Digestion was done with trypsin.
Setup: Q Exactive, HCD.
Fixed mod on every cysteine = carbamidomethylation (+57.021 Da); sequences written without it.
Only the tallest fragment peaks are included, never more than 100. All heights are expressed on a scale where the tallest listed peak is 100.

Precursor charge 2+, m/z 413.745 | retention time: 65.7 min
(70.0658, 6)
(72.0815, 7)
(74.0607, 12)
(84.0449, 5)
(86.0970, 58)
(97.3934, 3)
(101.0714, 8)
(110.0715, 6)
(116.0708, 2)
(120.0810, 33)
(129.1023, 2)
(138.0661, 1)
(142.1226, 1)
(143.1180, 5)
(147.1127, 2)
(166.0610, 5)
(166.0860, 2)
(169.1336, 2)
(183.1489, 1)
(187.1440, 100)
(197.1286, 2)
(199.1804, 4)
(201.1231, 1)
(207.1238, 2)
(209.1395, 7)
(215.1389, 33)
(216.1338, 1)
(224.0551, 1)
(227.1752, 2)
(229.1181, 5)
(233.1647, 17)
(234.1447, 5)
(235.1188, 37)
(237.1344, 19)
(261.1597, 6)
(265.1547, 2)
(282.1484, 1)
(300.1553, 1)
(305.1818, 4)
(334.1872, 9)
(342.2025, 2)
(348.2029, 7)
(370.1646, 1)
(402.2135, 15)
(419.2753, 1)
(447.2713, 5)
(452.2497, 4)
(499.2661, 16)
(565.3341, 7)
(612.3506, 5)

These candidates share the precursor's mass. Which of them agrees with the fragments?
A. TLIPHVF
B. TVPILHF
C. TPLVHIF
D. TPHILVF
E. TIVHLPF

(A)

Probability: 98%
Peak labels: 70.0658: imm. P, 72.0815: imm. V, 74.0607: a1, 86.0970: imm. L/I, 110.0715: imm. H, 120.0810: imm. F, 166.0860: y1, 187.1440: a2, 197.1286: b2-18, 199.1804: LI-28 internal, 207.1238: PH-28 internal, 209.1395: HV-28 internal, 215.1389: b2, 227.1752: LI internal, 235.1188: PH internal, 237.1344: HV internal, 265.1547: y2, 334.1872: PHV internal, 348.2029: IPH internal, 402.2135: y3, 447.2713: IPHV internal, 499.2661: y4, 612.3506: y5